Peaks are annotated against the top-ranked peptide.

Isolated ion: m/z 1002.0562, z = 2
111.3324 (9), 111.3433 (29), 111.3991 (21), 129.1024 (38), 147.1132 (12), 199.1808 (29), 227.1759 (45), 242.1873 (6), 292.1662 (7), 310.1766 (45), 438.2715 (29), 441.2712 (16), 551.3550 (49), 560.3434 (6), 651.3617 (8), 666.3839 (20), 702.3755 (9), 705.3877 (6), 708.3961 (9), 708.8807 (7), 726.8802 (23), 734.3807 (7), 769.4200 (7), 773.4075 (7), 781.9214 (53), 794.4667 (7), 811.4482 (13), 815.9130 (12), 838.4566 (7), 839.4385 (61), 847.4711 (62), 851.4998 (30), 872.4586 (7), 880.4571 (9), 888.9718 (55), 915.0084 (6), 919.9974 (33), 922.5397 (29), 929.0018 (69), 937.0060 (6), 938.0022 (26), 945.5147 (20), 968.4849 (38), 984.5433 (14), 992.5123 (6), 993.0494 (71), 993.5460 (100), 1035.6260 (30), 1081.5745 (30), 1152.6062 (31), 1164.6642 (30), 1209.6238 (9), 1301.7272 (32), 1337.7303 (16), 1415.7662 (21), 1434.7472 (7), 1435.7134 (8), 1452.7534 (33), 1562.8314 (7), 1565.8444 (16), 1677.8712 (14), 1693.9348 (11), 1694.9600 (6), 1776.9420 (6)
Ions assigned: 147.1132 = y1 +K, 310.1766 = y2 +Y, 438.2715 = y3 +K, 551.3550 = y4 +L, 666.3839 = y5 +D, 851.4998 = y7 +GK, 922.5397 = y8 +A, 1035.6260 = y9 +L, 1164.6642 = y10 +E, 1301.7272 = y11 +H, 651.3617 = y11²⁺, 1415.7662 = y12 +N, 708.3961 = y12²⁺, 1562.8314 = y13 +F, 781.9214 = y13²⁺, 1677.8712 = y14 +D, 1776.9420 = y15 +V, 888.9718 = y15²⁺, 945.5147 = y16²⁺ +L, 227.1759 = b2 +IL, 441.2712 = b4 +VD, 702.3755 = b6 +FN, 839.4385 = b7 +H, 968.4849 = b8 +E, 1081.5745 = b9 +L, 1152.6062 = b10 +A, 1209.6238 = b11 +G, 1337.7303 = b12 +K, 1452.7534 = b13 +D, 726.8802 = b13²⁺, 1565.8444 = b14 +L, 1693.9348 = b15 +K, 847.4711 = b15²⁺, 929.0018 = b16²⁺ +Y, 129.1024 = y1-H2O, 292.1662 = y2-H2O, 773.4075 = y13-NH3²⁺, 880.4571 = y15-NH3²⁺, 937.0060 = y16-NH3²⁺, 1434.7472 = b13-H2O, 1435.7134 = b13-NH3, 838.4566 = b15-H2O²⁺, 919.9974 = b16-H2O²⁺, 199.1808 = a2, 811.4482 = a7, 993.0494 = precursor-H2O²⁺, 993.5460 = precursor-NH3²⁺, 242.1873 = int(LK)
Proposed peptides:
1. ILVDFNHELAGKDLKYK (0.99)
Monoisotopic mass: 2002.0888 Da; Explained intensity: 88%; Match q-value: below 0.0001; From protein: peptidylprolyl isomerase (slyD, Q6LZQ2); Species: Methanococcus maripaludis; Measured neutral mass: 2002.098 Da; Order taken from the database: none

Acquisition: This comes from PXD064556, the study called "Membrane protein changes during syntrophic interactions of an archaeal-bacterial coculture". The study's record names Nitratidesulfovibrio vulgaris str. Hildenborough and Methanococcus maripaludis S2. The study examines how membrane proteins change when the methanogenic archaeon Methanococcus maripaludis grows in syntrophic coculture with the bacterium Desulfovibrio vulgaris. Monocultures of each partner and cocultures were grown anaerobically in CCMA medium to stationary phase, in 5 biological replicates each, and analysed by label-free proteomics. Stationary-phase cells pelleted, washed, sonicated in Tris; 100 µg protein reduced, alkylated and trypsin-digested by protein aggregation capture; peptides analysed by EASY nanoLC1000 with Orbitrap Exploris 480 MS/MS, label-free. Sample conditions: treatment: monoculture; material: whole cells; medium: CCMA medium, anaerobic, 37 °C; time: stationary phase. Enzyme: trypsin. Fragmentation by HCD; spectra measured on Orbitrap Exploris 480.